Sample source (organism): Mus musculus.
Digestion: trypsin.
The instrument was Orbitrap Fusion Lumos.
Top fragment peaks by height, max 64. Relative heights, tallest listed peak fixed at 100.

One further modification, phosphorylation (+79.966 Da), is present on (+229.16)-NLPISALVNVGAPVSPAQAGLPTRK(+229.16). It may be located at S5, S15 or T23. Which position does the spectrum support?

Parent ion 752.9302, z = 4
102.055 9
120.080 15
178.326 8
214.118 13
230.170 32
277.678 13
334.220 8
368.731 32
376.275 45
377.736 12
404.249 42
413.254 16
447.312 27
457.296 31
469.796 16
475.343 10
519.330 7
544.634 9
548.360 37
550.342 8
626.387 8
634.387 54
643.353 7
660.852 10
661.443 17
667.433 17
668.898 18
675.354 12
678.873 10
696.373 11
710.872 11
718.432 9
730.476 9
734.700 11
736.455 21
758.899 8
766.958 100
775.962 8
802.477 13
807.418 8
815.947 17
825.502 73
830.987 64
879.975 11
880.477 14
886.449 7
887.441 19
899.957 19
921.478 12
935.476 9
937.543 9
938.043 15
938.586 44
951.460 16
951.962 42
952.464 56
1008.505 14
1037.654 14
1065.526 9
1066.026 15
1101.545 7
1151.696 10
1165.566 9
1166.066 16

The modification is assigned to S15: (+229.16)-NLPISALVNVGAPVS(+79.97)PAQAGLPTRK(+229.16). y8++ at 550.342, y10++ at 634.387 and y4 at 730.476 can be matched with the modification on S15, but not with it on T23. With the modification on S15 there is a fit to y13++ at 815.947, b6 at 825.502 and b7 at 938.586; with it on S5 there is not.

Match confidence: 0.99
Marked peaks: {"y13-H3PO4++": 766.958, "b6": 825.502, "y15-H3PO4++": 830.987, "y10++": 634.387, "y1": 376.275, "b7": 938.586, "whole tag": 230.170, "b2": 457.296, "b5-H2O": 736.455, "y11-H3PO4++": 668.898, "y13++": 815.947, "b4": 667.433, "y17-H3PO4++ isotope": 938.043, "b8": 1037.654, "y15++ isotope": 880.477, "y14-H3PO4++": 802.477, "int. VN": 214.118, "y15++": 879.975, "b9": 1151.696, "y4": 730.476, "y17-H3PO4++": 937.543, "y12-H3PO4++": 718.432, "y8++": 550.342}